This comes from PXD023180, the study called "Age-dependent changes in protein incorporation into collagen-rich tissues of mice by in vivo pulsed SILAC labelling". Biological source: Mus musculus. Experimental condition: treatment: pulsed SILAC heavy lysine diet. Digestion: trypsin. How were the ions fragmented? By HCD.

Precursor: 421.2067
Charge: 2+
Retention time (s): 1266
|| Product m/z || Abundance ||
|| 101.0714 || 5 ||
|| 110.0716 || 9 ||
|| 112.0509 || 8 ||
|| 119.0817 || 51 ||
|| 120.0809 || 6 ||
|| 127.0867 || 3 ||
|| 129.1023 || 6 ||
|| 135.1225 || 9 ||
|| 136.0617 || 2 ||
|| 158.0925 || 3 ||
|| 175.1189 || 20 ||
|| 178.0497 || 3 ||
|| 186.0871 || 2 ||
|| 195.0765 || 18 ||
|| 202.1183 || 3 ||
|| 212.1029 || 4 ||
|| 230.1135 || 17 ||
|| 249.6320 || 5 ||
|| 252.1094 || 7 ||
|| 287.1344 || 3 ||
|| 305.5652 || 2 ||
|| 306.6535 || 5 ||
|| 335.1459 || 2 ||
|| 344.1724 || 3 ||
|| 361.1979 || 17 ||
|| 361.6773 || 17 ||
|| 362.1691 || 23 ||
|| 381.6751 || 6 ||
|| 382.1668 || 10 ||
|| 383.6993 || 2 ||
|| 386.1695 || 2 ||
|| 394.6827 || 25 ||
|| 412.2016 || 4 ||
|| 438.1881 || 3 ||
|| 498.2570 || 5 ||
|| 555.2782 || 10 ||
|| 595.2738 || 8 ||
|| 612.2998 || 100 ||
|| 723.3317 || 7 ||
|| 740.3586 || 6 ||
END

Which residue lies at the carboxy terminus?
R, that is, arginine.

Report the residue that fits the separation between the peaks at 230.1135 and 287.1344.
Between the peaks lies a gap of 57.0209, matching glycine (G), for which the residue mass is 57.0215.

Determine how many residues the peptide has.
Peptide length = 7 residues.

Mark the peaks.
101.07 immonium Q
110.07 immonium H
158.09 y1-NH3
175.12 y1
186.09 QG internal
202.12 a2
212.10 b2-H2O
230.11 b2
252.11 GGH internal
287.13 b3
306.65 y5(2+)
344.17 y2-NH3
361.20 y2
362.17 y6-NH3(2+)
412.20 precursor-H2O(2+)
438.19 GGHW internal
498.26 y3
555.28 y4
595.27 y5-NH3
612.30 y5
723.33 y6-NH3
740.36 y6

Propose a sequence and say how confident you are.
TQGGHWR (0.99)